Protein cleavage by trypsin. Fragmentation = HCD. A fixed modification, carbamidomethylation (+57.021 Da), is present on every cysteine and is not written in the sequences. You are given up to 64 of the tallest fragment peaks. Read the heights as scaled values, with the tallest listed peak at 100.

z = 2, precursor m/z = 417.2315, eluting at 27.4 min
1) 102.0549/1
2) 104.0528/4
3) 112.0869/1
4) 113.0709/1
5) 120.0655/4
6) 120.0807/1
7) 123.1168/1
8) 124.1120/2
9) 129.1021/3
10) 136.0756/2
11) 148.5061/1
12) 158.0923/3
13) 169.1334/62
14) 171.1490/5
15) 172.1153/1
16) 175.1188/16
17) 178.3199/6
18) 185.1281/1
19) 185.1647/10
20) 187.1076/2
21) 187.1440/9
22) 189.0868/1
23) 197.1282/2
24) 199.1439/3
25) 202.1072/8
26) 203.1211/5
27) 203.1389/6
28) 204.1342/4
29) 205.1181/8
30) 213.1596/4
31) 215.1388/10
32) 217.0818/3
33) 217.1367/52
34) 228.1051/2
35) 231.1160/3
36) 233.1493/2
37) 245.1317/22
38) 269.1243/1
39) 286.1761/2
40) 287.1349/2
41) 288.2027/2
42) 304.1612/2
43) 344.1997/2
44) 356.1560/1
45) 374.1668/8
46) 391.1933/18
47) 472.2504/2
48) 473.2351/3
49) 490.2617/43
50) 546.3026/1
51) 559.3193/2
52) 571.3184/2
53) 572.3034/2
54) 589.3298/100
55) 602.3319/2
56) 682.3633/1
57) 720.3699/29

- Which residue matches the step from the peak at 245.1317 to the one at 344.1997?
  The residue mass of valine (V) is 99.0684, which matches the gap of 99.0680.

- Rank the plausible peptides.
  LMVVSER [firm]

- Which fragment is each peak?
  y1+ (175.1188); y2+ (304.1612); y3+ (391.1933); y4+ (490.2617); y5+ (589.3298); y6+ (720.3699); b2+ (245.1317); b3+ (344.1997); y1-NH3+ (158.0923); y2-NH3+ (287.1349); y3-NH3+ (374.1668); y4-H2O+ (472.2504); y4-NH3+ (473.2351); y5-H2O+ (571.3184); y5-NH3+ (572.3034); a2+ (217.1367); VV-CO internal (171.1490); VS internal (187.1076); SE-CO internal (189.0868); VV internal (199.1439); MV-CO internal (203.1211); SE internal (217.0818); MV internal (231.1160); VVS internal (286.1761); imm(E) (102.0549); imm(M) (104.0528); imm(R-NH3) (112.0869)

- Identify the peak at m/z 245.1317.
  What appears at m/z 245.1317 is b2+, namely the first 2 residues (LM), charge 1+.

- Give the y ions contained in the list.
  y1, y2, y3, y4, y5 and y6.